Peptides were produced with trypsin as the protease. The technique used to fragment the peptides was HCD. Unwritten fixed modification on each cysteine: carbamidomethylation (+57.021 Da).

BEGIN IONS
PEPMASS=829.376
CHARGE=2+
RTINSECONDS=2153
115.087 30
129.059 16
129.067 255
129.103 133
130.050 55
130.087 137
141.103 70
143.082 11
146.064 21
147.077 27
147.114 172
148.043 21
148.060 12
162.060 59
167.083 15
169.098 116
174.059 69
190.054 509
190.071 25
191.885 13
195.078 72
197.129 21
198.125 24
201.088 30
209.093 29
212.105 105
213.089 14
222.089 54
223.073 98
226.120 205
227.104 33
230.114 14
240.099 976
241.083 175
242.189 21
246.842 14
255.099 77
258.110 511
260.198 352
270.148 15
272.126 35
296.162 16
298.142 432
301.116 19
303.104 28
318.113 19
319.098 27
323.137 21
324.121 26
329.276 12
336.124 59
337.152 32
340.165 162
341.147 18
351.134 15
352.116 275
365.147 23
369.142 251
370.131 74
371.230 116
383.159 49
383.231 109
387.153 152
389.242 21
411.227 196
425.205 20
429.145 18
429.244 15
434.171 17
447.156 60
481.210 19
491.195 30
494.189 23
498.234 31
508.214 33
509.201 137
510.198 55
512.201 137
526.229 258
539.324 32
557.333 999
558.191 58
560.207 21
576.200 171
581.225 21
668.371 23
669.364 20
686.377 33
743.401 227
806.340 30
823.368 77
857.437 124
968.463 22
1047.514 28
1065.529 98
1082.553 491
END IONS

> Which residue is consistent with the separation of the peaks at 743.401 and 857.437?
The gap equals 114.036 and corresponds to asparagine (N), which has a residue mass of 114.043.

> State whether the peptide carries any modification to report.
Yes. Modification(s): acetylation on the N-terminus and oxidation on M1.

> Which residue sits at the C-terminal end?
That is lysine (K).

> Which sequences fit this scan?
[Acetyl]-M[Oxidation]EQEPQNGEPAEIK (high, 99%)

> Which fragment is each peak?
- 147.11: y1 +K
- 260.20: y2 +I
- 389.24: y3 +E
- 557.33: y5 +PA
- 686.38: y6 +E
- 743.40: y7 +G
- 857.44: y8 +N
- 1082.55: y10 +PQ
- 190.05: b1 +[Acetyl]-M[Oxidation]
- 319.10: b2 +E
- 447.16: b3 +Q
- 576.20: b4 +E
- 129.10: y1-H2O
- 130.09: y1-NH3
- 242.19: y2-H2O
- 371.23: y3-H2O
- 539.32: y5-H2O
- 668.37: y6-H2O
- 1065.53: y10-NH3
- 255.10: b2-CH4SO
- 383.16: b3-CH4SO
- 429.15: b3-H2O
- 512.20: b4-CH4SO
- 558.19: b4-H2O
- 162.06: a1
- 298.14: internal EPA
- 301.12: internal NGE
- 340.17: internal PQN
- 369.14: internal EQE-H2O
- 387.15: internal EQE
- 411.23: internal PAEI
- 526.23: internal PQNGE

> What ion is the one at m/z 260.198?
The ion at m/z 260.198 is y2, corresponding to the last 2 residues (IK), charge 1+.

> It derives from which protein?
Spartin (SPART, Q8N0X7), residues 1 to 14.